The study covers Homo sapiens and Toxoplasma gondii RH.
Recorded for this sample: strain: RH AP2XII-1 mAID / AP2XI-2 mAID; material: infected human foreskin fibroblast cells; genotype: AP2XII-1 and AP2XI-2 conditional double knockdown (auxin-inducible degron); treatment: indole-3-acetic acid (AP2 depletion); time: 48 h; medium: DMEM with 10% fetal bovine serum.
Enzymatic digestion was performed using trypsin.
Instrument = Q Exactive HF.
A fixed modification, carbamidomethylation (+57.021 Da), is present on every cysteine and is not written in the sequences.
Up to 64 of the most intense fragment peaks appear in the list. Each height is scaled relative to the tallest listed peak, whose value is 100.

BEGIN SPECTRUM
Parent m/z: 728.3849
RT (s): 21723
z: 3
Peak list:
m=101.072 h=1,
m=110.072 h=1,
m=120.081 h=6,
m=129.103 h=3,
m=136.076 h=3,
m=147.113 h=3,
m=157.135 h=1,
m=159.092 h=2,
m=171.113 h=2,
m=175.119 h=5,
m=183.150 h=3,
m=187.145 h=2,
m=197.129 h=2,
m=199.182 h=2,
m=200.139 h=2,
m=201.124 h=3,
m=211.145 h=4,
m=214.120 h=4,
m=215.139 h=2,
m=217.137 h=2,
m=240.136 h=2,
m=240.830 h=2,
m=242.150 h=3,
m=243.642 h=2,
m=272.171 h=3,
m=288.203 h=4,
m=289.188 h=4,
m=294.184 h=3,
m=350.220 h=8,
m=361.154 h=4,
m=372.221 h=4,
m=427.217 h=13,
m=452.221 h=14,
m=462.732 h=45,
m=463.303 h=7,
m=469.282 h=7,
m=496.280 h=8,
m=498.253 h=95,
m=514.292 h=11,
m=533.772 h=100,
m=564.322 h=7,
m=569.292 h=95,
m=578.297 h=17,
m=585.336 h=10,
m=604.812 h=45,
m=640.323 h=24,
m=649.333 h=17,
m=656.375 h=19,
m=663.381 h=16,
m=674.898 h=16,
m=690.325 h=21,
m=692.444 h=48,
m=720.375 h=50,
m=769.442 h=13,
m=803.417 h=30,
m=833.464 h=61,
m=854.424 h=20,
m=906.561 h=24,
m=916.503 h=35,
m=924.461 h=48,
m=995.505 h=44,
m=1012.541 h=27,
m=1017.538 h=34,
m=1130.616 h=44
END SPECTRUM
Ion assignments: 129.103 [y1-H2O] | 147.113 [y1] | 197.129 [b2] | 200.139 [y2-H2O] | 201.124 [y2-NH3] | 214.120 [int. AAA] | 240.136 [int. PAA] | 289.188 [y3] | 361.154 [int. AAAM[+15.9949]] | 578.297 [y6] | 585.336 [y7-CH4SO] | 640.323 [b7] | 649.333 [y7] | 656.375 [y8-CH4SO] | 720.375 [y8] | 833.464 [y9] | 924.461 [b11] | 995.505 [b12]
Hits: {"VPGMSPAAAAAAAAAAALAAAAM[+15.9949]AAK": "very likely"}
Modifications: oxidation on M23; Precursor mass error: +4.1 ppm; Share of listed intensity explained: 28%; Backbone bonds with an ion: 10 of 25; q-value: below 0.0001; Source protein: C3H1-type domain-containing protein (BN1205_004550, B6KGY9); Position in protein: 2159-2184; Taxon: Toxoplasma gondii; Precursor neutral mass: 2182.133 Da; Order not fixed by the main ion series: V1-P2, G3-A7, A21-M23